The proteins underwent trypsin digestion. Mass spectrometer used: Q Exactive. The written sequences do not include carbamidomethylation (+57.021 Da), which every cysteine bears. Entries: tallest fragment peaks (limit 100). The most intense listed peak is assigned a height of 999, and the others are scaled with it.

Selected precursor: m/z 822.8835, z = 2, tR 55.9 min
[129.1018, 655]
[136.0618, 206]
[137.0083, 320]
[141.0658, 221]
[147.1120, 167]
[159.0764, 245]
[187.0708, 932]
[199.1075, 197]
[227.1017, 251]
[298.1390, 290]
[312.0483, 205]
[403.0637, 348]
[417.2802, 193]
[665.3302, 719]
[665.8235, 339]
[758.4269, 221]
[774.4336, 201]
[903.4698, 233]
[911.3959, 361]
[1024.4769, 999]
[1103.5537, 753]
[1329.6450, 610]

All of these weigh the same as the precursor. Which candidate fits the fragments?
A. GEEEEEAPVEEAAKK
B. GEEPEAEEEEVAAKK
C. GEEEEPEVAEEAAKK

Choice B, GEEPEAEEEEVAAKK. Ion types: b and y; matched: 6 for A, 8 for B and 5 for C.

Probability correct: 0.99
Ions assigned:
129.10,y1-H2O
147.11,y1
159.08,a2
187.07,b2
199.11,int(EP-CO)
227.10,int(EP)
298.14,int(PEA)
417.28,y4
665.33,y12++
774.43,y7
903.47,y8
1103.55,y10
1329.65,y12